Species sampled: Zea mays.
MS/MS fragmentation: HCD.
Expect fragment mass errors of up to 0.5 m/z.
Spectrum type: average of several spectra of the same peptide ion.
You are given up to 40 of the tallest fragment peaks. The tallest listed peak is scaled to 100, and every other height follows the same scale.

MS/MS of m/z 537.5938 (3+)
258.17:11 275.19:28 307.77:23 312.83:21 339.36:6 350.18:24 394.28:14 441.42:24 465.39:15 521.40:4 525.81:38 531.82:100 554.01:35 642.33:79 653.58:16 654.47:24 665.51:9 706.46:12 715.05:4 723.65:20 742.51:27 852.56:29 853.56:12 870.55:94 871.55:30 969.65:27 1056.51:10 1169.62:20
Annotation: y6 = 654.47, y8 +ES = 870.55, y9 +V = 969.65, y10++ +H = 554.01, b5 = 642.33, b9 = 1056.51, b10 +L = 1169.62, b12+++ +HS = 465.39, y8-H2O = 852.56, b3-H2O = 350.18, b5-H2O++ = 312.83, precursor-H2O+++ = 531.82, y8-H2O iso1 = 853.56, y8 iso1 = 871.55
Rank 1: DDHHHVESVLHSAK (prob. 0.99)
PTMs: none | Formula: C68H103N23O23 | Theoretical neutral mass: 1609.7597 Da | Explained intensity: 69% | Bond coverage: 7 of 13 | Order not fixed by the main ion series: D1-H4, E7-S8, H11-S12, A13-K14